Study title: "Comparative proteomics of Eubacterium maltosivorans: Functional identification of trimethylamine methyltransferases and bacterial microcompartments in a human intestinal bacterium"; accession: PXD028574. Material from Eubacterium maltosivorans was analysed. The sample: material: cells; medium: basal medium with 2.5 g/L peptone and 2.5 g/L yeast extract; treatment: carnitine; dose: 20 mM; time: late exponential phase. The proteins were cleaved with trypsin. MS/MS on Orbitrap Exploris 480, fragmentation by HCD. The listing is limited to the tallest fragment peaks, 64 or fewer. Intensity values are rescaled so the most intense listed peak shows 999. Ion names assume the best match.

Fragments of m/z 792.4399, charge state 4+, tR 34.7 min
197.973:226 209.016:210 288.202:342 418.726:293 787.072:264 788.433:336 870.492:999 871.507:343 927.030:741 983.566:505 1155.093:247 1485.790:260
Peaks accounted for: 288.202 = y2 +IR | 870.492 = y15++ | 927.030 = y16++ +I | 983.566 = y17++ +I | 788.433 = b7
Shortlist:
1. KFENVVAPGGAMIINANLISLKPERTDIR (confidence 60%)
Precursor neutral mass: 3165.730 Da